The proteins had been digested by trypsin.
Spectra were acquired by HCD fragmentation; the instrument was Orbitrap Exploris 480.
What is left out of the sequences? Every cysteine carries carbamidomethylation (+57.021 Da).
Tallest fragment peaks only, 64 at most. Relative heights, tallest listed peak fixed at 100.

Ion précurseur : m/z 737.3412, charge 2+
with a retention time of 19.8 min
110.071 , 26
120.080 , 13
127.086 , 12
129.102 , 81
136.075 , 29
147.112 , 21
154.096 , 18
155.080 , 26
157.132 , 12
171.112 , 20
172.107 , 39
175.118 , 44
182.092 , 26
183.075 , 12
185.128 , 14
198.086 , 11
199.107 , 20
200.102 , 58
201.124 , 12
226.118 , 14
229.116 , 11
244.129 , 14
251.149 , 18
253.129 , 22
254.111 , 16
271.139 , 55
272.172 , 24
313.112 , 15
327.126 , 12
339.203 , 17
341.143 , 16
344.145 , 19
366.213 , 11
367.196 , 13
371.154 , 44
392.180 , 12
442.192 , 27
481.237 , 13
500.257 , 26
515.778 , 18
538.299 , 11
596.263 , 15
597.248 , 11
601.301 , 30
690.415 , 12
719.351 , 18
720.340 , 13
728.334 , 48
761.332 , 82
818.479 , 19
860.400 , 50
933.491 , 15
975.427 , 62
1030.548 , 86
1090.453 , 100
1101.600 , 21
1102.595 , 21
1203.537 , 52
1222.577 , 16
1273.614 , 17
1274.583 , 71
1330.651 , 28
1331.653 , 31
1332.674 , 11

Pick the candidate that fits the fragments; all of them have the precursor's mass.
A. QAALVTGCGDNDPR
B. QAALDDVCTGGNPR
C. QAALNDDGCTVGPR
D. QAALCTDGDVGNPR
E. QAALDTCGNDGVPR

Answer: B

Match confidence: 99%
Explained peaks: {"int(AL-CO)": 157.132, "a2": 172.107, "y1": 175.118, "b2-H2O": 182.092, "b2-NH3": 183.075, "int(AL)": 185.128, "b2": 200.102, "int(LD-CO)": 201.124, "int(LD)": 229.116, "b3-H2O": 253.129, "b3-NH3": 254.111, "b3": 271.139, "y2": 272.172, "int(LDD)": 344.145, "b4-H2O": 366.213, "b4-NH3": 367.196, "b5-H2O": 481.237, "y5": 500.257, "b6-H2O": 596.263, "b6-NH3": 597.248, "y6": 601.301, "precursor-H2O 2+": 728.334, "y7": 761.332, "y8": 860.400, "y9": 975.427, "y10": 1090.453, "y11": 1203.537, "y12": 1274.583}